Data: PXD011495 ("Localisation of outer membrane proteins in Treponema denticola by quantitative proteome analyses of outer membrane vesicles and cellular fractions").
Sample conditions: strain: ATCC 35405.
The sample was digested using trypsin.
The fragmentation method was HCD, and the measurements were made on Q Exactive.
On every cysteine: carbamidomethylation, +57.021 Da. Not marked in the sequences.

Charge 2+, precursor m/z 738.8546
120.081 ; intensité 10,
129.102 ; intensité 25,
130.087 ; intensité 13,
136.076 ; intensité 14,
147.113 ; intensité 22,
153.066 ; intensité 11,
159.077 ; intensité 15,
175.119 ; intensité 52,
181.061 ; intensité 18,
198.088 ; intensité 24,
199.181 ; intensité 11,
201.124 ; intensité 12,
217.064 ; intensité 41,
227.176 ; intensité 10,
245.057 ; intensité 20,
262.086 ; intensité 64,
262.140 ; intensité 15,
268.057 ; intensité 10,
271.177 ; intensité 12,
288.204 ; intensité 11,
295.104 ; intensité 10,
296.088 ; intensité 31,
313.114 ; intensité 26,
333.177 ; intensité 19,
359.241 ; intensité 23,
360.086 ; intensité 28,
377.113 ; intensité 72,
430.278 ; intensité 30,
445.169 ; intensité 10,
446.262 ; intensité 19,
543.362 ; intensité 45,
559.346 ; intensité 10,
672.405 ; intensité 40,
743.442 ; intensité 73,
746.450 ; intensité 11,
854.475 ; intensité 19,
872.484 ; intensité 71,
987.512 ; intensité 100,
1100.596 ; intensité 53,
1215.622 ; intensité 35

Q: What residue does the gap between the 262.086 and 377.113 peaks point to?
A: Observed 115.027, residue mass 115.027, matched to aspartate (D).

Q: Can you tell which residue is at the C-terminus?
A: Residue: arginine (R).

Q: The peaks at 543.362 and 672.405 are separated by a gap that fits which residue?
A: Gap 129.043: glutamate (E), residue mass 129.043.

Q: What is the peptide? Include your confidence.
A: M(+15.99)NDLDEAELAAIR
Estimated probability: 0.99
Could also be: -

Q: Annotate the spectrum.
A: 175.119 y1, 198.088 b2-CH4SO, 245.057 b2-NH3, 262.086 b2, 271.177 y2-NH3, 288.204 y2, 313.114 b3-CH4SO, 359.241 y3, 360.086 b3-NH3, 377.113 b3, 430.278 y4, 543.362 y5, 672.405 y6, 743.442 y7, 854.475 y8-H2O, 872.484 y8, 987.512 y9, 1100.596 y10, 1215.622 y11

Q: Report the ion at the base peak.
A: m/z 987.512 is due to y9, that is, the last 9 residues (DEAELAAIR), charge 1+.

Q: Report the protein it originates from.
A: Small ribosomal subunit protein uS13 (rpsM, Q73PL0), residues 44 to 56.